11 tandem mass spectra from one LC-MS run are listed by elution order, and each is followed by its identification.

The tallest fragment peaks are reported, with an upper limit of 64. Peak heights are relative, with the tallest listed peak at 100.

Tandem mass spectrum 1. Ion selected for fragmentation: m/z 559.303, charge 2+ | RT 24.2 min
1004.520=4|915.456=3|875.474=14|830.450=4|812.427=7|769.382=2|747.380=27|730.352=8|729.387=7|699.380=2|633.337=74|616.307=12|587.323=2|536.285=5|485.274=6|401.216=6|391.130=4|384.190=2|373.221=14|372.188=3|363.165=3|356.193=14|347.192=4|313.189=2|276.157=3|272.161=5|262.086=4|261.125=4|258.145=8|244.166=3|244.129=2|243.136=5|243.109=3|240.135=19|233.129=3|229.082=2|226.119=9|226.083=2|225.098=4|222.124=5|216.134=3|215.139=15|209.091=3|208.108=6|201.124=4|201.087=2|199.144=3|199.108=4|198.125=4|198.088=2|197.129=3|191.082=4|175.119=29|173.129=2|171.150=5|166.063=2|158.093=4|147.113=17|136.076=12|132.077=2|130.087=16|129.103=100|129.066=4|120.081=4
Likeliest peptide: IEKNPYPTR - 99%
Assigned peaks:
136.076 immonium Y
158.093 y1-NH3
175.119 y1
199.108 int PT
215.139 a2
233.129 int PY-CO
240.135 int EK-H2O
243.136 b2
258.145 int EK
261.125 int PY
356.193 y3-NH3
372.188 int EKN
373.221 y3
485.274 b4
536.285 y4
616.307 y5-NH3
633.337 y5
730.352 y6-NH3
747.380 y6
875.474 y7
1004.520 y8

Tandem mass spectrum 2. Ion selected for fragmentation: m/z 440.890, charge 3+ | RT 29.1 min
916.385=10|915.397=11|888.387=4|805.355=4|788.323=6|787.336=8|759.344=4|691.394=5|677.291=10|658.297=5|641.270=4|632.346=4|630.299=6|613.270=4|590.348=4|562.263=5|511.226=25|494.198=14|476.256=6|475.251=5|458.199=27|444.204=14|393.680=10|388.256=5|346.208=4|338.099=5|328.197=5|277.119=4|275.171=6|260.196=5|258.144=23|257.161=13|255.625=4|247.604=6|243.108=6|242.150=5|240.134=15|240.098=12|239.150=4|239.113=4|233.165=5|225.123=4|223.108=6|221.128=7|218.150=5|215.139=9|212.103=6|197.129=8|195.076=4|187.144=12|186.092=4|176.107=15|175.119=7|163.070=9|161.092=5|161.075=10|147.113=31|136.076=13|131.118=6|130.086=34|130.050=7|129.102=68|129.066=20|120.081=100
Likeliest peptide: QQDRFEEIQK - 90%
Assigned peaks:
120.081 immonium F
129.102 y1-H2O
130.086 y1-NH3
147.113 y1
239.113 b2-H2O
240.098 b2-NH3
242.150 int IQ
255.625 b4-H2O^2
257.161 y2-H2O
258.144 y2-NH3
275.171 y2
277.119 int FE
388.256 y3
393.680 b6-H2O^2
458.199 b7-H2O^2
475.251 y7^2
511.226 b4-NH3
562.263 int RFEE
658.297 b5-NH3
787.336 b6-NH3
915.397 b7-H2O
916.385 b7-NH3

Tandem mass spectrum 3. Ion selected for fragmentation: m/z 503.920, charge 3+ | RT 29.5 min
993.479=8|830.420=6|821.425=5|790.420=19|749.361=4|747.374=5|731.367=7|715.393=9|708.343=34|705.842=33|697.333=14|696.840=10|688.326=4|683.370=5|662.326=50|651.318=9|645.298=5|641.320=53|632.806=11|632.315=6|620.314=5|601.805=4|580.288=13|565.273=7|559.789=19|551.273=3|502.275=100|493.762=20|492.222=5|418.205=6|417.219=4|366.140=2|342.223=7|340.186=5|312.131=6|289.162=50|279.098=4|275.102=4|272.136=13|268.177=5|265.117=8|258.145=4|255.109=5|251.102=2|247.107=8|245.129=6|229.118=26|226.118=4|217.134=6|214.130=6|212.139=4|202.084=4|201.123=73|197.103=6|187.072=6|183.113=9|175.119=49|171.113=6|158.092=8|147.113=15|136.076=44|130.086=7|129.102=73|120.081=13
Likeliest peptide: VEYDGRKPFENR - 99%
Assigned peaks:
120.081 immonium F
136.076 immonium Y
158.092 y1-NH3
175.119 y1
201.123 a2
214.130 int GR
217.134 int PF-CO
229.118 b2
245.129 int PF
251.102 int YD-CO
272.136 y2-NH3
279.098 int YD
289.162 y2
342.223 int GRK
418.205 y3
492.222 int YDGR
493.762 y8-NH3^2
502.275 y8^2
551.273 y9-NH3^2
559.789 y9^2
565.273 y4
632.315 y10-H2O^2
632.806 y10-NH3^2
641.320 y10^2
645.298 y5-NH3
662.326 y5
696.840 y11-H2O^2
697.333 y11-NH3^2
705.842 y11^2
790.420 y6
830.420 b7-H2O
Probably mixed in: ADLGAYQNR [z=2] - b2 187.072, y3 417.219, y4 580.288, y5 651.318, y6 708.343, y7 821.425

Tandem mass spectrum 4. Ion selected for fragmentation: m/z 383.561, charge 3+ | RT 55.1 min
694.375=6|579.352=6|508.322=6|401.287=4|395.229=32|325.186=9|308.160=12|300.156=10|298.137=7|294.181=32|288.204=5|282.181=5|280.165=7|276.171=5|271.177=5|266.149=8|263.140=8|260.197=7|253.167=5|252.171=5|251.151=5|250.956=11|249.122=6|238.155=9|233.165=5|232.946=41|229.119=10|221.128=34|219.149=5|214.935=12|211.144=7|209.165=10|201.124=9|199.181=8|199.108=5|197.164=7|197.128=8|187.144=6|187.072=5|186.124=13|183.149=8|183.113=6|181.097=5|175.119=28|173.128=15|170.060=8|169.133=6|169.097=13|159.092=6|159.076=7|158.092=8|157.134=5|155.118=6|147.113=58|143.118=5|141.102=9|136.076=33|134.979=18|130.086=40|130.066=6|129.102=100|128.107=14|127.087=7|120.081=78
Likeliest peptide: NVKIDALTFK - 99%
Assigned peaks:
120.081 immonium F
129.102 y1-H2O
130.086 y1-NH3
147.113 y1
186.124 a2
219.149 b4-H2O^2
276.171 y2-H2O
294.181 y2
300.156 int IDA
325.186 b3-NH3
395.229 y3
579.352 y5
694.375 y6

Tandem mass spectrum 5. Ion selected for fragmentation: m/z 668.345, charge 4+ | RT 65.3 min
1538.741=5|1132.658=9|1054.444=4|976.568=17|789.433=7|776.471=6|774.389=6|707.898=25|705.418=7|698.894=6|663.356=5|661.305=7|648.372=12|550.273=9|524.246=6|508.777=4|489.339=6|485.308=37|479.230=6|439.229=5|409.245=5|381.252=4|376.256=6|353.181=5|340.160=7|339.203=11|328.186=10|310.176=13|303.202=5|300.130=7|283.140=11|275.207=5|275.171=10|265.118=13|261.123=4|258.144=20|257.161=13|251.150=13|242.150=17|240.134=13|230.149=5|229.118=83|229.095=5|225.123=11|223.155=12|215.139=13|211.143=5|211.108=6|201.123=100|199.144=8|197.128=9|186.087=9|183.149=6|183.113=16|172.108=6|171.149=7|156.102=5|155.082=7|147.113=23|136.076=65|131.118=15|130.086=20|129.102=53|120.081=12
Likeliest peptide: VELQANNIHIFGDADQEKYPLQK - 90%
Assigned peaks:
120.081 immonium F
129.102 y1-H2O
130.086 y1-NH3
136.076 immonium Y
147.113 y1
183.149 int PL-CO
186.087 int AN
201.123 a2
211.108 b2-H2O
211.143 int PL
223.155 int IH-CO
229.095 int NN
229.118 b2
242.150 int LQ
251.150 int IH
257.161 y2-H2O
258.144 y2-NH3
261.123 int YP
275.171 y2
300.130 int ANN
339.203 int PLQ
485.308 y4
508.777 y8-NH3^2
648.372 y5
776.471 y6
1538.741 y13

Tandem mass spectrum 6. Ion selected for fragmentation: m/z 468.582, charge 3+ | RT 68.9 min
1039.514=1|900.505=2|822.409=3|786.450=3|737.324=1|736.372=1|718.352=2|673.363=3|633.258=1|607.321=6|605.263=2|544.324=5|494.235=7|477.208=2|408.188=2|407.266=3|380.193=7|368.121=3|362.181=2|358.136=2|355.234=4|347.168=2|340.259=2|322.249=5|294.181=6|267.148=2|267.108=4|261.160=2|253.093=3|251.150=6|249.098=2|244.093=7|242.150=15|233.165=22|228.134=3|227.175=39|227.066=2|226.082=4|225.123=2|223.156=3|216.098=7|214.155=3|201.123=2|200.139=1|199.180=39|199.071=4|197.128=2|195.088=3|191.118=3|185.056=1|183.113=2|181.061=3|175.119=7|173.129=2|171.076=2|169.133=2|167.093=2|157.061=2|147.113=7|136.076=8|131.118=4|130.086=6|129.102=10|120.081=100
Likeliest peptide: FINENLEHLFK - 99%
Assigned peaks:
120.081 immonium F
129.102 y1-H2O
130.086 y1-NH3
147.113 y1
233.165 a2
261.160 b2
294.181 y2
358.136 int NEN
362.181 int LEH-H2O
380.193 int LEH
407.266 y3
494.235 int NLEH
544.324 y4
673.363 y5
786.450 y6

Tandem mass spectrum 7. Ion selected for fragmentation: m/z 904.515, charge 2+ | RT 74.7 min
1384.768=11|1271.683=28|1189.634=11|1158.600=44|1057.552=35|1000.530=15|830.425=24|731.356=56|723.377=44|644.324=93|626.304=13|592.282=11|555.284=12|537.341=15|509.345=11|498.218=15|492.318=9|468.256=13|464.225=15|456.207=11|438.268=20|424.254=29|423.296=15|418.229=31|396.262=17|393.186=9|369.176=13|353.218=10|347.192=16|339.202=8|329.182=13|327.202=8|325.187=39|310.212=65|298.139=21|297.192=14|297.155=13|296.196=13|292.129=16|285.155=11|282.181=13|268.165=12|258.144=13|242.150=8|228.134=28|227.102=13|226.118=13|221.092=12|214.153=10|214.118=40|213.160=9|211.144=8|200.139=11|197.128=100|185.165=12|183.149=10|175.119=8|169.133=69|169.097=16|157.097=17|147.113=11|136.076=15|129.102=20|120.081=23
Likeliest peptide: VGAPVILTGGIVSPEAAEK - 99%
Assigned peaks:
129.102 a2
147.113 y1
157.097 b2
169.097 int AP
169.133 int PV-CO
185.165 int VI-CO
197.128 int PV
200.139 a3
213.160 int VI
226.118 int GAP
227.102 int PE
228.134 b3
258.144 y2-H2O
268.165 int APV
297.192 a4
298.139 int PEA
310.212 int PVI
325.187 b4
327.202 int GGIV
329.182 y3-H2O
347.192 y3
369.176 int PEAA
396.262 a5
418.229 y4
423.296 int PVIL
424.254 b5
498.218 int PEAAE
509.345 a6
537.341 b6
644.324 y6
731.356 y7
830.425 y8
1000.530 y10
1057.552 y11
1158.600 y12
1271.683 y13
1384.768 y14

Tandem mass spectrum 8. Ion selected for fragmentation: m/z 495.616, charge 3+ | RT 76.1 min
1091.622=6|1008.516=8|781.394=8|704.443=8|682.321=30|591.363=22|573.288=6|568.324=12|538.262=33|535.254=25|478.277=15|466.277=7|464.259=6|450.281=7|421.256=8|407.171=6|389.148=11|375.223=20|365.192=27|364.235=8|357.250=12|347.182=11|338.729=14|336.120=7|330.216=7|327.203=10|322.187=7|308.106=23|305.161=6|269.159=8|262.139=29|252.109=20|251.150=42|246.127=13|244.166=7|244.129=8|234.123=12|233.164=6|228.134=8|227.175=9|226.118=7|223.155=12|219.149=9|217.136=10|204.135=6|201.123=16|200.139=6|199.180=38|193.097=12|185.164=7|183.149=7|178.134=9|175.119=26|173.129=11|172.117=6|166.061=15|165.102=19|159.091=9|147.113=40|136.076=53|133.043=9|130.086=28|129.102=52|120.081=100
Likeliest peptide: LLLHNLVFC(cam)LDK - 99%
Assigned peaks:
120.081 immonium F
129.102 y1-H2O
130.086 y1-NH3
133.043 immonium C(cam)
147.113 y1
199.180 a2
227.175 b2
244.129 y2-H2O
262.139 y2
327.203 int NLV
364.235 int LLH
365.192 int LHN
375.223 y3
389.148 int C(cam)LD
407.171 int VFC(cam)
464.259 int HNLV
478.277 int LLHN
535.254 y4
573.288 y9^2
591.363 b5
682.321 y5
704.443 b6
781.394 y6
1008.516 y8

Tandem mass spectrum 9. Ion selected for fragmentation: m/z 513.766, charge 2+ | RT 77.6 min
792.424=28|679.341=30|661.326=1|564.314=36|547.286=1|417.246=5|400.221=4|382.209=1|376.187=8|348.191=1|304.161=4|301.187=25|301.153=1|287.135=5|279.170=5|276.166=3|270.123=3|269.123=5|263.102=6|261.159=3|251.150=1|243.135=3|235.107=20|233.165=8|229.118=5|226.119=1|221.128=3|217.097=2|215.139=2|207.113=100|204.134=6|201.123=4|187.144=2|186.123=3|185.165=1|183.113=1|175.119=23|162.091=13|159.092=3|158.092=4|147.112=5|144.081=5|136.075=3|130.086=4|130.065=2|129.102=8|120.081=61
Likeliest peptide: SFIDFLER - 99%
Assigned peaks:
120.081 immonium F
158.092 y1-NH3
175.119 y1
201.123 int ID-CO
207.113 a2
215.139 int LE-CO
217.097 b2-H2O
229.118 int ID
233.165 int FI-CO
235.107 b2
243.135 int LE
261.159 int FI
263.102 int DF
287.135 y2-NH3
304.161 y2
348.191 b3
376.187 int FID
400.221 y3-NH3
417.246 y3
547.286 y4-NH3
564.314 y4
661.326 y5-H2O
679.341 y5
792.424 y6

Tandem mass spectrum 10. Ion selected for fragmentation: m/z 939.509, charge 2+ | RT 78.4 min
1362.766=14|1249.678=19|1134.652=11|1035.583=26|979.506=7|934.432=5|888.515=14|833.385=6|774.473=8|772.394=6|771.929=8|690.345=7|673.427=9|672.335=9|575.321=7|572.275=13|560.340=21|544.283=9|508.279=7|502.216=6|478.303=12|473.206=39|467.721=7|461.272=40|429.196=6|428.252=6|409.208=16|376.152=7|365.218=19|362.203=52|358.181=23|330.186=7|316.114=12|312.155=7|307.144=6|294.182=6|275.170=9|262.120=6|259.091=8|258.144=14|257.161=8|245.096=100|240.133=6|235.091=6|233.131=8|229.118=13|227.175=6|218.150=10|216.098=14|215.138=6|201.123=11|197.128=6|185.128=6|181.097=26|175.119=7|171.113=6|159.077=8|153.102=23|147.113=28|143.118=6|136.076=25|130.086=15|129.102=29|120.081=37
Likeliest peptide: TGIPM(ox)IDVFNTLVVSQK - 99%
Assigned peaks:
120.081 immonium F
129.102 y1-H2O
130.086 y1-NH3
147.113 y1
159.077 b2
257.161 y2-H2O
258.144 y2-NH3
275.170 y2
358.181 int IPM(ox)
362.203 y3
376.152 int M(ox)ID
428.252 int NTLV
461.272 y4
473.206 int PM(ox)ID
560.340 y5
572.275 int PM(ox)IDV
673.427 y6
774.473 y7
888.515 y8
1035.583 y9
1134.652 y10
1249.678 y11
1362.766 y12

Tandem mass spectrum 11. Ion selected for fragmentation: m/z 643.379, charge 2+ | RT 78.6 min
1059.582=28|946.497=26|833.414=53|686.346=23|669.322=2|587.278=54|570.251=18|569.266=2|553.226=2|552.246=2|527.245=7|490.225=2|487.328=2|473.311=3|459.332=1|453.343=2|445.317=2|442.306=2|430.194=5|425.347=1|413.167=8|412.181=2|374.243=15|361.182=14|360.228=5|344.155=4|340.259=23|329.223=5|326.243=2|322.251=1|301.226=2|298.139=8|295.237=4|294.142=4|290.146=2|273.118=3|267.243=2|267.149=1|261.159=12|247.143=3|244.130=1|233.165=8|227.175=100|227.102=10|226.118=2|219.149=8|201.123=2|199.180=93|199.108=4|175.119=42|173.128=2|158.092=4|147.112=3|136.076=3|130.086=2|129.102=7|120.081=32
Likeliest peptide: LILLFVPEADR - 99%
Assigned peaks:
120.081 immonium F
158.092 y1-NH3
175.119 y1
199.108 int PE-CO
199.180 a2
219.149 int FV-CO
227.102 int PE
227.175 b2
233.165 int LF-CO
247.143 int FV
261.159 int LF
273.118 y2-NH3
290.146 y2
294.142 y5^2
298.139 int PEA
322.251 b3-H2O
340.259 b3
344.155 y3-NH3
360.228 int LFV
361.182 y3
374.243 int LLF
413.167 int PEAD
425.347 a4
453.343 b4
473.311 int LLFV
487.328 int ILLF
490.225 y4
569.266 y5-H2O
570.251 y5-NH3
587.278 y5
669.322 y6-NH3
686.346 y6
833.414 y7
946.497 y8
1059.582 y9

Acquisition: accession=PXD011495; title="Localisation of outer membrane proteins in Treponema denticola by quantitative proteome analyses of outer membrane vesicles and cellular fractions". The sample derives from Treponema denticola ATCC 35405. The sample: strain: ATCC 35405. Cleaved with trypsin. The data come from Q Exactive.